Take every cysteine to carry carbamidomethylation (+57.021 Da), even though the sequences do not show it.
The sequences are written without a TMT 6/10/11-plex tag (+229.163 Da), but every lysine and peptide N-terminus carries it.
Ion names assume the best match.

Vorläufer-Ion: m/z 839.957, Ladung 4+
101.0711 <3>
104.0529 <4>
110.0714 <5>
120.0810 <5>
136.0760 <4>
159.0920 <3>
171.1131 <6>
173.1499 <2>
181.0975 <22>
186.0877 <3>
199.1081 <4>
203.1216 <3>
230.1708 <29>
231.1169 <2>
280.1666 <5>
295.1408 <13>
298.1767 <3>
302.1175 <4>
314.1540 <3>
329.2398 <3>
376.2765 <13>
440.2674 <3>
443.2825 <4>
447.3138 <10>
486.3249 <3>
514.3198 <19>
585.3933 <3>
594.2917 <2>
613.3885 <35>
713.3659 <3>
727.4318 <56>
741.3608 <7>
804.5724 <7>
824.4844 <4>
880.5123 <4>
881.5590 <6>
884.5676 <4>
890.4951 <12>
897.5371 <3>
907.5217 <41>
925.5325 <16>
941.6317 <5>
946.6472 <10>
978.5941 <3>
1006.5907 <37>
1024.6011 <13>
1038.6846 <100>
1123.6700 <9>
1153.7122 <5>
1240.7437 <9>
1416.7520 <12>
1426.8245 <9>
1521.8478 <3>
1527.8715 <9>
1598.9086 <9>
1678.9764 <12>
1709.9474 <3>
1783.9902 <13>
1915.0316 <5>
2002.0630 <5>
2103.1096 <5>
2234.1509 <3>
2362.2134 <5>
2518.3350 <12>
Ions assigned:
- 376.2765: y1
- 447.3138: y2
- 804.5724: y3
- 941.6317: y4
- 1038.6846: y5
- 1153.7122: y6
- 1240.7437: y7
- 1426.8245: y8
- 1527.8715: y9
- 1598.9086: y10
- 1783.9902: y12
- 1915.0316: y13
- 2002.0630: y14
- 2103.1096: y15
- 2234.1509: y16
- 329.2398: b1
- 443.2825: b2
- 514.3198: b3
- 613.3885: b4
- 727.4318: b5
- 824.4844: b6
- 925.5325: b7
- 1024.6011: b8
- 1123.6700: b9
- 1709.9474: y11-NH3
- 907.5217: b7-H2O
- 1006.5907: b8-H2O
- 486.3249: a3
- 585.3933: a4
- 897.5371: a7
- 171.1131: AV internal
- 181.0975: PT-H2O internal
- 186.0877: NA internal
- 199.1081: PT internal
- 203.1216: VM-CO internal
- 231.1169: VM internal
- 280.1666: PTV-H2O internal
- 298.1767: PTV internal
- 101.0711: imm. Q
- 104.0529: imm. M
- 110.0714: imm. H
- 159.0920: imm. W
- 230.1708: cleaved tag
Assignment: VNAVNPTVVMTSMGQATWSDPHKAK, confident, 99%
Modifications: only the fixed ones
Elemental formula: C139[13C]12H245N36[15N]3O42S2
Matched intensity: 81%
Backbone bonds with an ion: 23 of 24

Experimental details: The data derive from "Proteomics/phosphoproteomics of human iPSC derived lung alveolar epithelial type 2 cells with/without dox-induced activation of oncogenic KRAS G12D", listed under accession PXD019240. Species: Homo sapiens. Sample conditions: strain: iPSC line with NKX2-1 GFP and SFTPC tdTomato reporters; material: iPSC-derived alveolar epithelial type 2 cells; genotype: doxycycline-inducible KRAS G12D in AAVS1; extract: whole proteome; tmt mix: doxycycline vs vehicle. Proteolysis was carried out with trypsin. Recorded on Q Exactive HF-X. The software merged each recognised isotope cluster into one peak at charge 1.